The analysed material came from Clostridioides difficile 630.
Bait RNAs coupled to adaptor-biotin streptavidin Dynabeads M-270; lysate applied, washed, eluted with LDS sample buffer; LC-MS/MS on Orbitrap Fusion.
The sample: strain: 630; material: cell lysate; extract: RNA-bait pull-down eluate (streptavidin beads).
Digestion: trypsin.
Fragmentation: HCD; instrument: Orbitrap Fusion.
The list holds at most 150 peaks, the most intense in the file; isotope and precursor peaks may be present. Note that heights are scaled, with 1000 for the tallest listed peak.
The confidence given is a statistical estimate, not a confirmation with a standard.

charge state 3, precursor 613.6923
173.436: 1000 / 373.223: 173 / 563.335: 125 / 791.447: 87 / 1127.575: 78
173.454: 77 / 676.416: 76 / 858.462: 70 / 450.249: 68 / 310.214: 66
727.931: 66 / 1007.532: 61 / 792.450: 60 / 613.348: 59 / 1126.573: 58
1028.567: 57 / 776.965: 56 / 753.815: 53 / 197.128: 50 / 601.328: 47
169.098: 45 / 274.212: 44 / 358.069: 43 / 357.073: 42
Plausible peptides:
1. VSTPVLLTAVKELN[+0.9840]TPR, 0.90
Chemical formula: C82H143N21O26; Calculated mass: 1838.0513 Da; Precursor error: +2.0 ppm; Protein match: Electron transfer flavoprotein small subunit (etfB1, Q188I4); Protein's organism: Clostridioides difficile; Neutral mass: 1838.055 Da; Stretches of unproven order: V1-P4, V5-T8, A9-V10, K11-E12, T15-R17
Labelled peaks:
- b2-H2O, 169.098
- int PVL, 310.214
- y3, 373.223
- y5, 601.328
- b13++, 676.416
- y13++, 727.931
- y7, 858.462
- y9, 1028.567